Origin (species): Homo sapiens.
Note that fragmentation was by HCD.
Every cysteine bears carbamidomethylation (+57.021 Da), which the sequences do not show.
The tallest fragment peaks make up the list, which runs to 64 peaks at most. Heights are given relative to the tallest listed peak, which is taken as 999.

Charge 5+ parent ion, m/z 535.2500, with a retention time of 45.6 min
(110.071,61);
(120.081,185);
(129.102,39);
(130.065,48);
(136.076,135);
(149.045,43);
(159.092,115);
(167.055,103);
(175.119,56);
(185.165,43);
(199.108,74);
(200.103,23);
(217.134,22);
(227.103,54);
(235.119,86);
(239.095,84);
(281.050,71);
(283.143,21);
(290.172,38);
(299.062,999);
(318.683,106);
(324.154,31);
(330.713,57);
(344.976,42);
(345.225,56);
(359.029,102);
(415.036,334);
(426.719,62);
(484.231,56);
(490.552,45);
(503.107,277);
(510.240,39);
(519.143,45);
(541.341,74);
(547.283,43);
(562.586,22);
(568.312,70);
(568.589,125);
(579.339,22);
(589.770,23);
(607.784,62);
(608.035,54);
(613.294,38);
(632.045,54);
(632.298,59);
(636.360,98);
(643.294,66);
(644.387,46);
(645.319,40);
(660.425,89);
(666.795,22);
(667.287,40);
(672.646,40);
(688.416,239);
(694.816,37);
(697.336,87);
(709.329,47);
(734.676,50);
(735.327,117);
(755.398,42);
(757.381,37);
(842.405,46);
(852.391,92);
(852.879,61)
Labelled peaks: 110.07 -> imm. H; 120.08 -> imm. F; 136.08 -> imm. Y; 159.09 -> imm. W; 175.12 -> y1; 217.13 -> a2; 290.17 -> y5++; 318.68 -> y6++; 324.15 -> int PPE; 345.23 -> y3; 426.72 -> y8++; 484.23 -> y9++; 490.55 -> y13+++; 568.59 -> y15+++; 579.34 -> y5; 636.36 -> y6; 666.80 -> y12++; 672.65 -> y18+++; 709.33 -> int PPEWAQ; 734.68 -> y19+++; 735.33 -> y13++; 852.39 -> y15++
Ranked matches:
1. FPPEWAQLPHHDSYDSEGPHGLR - 0.99
PTMs: none | Molecular formula: C121H166N34O36 | Precursor mass error: -2.5 ppm | Bonds covered: 11 of 22 | From protein: Gamma-glutamylaminecyclotransferase (GGACT, Q9BVM4) | Location: 124-146 | Organism: Homo sapiens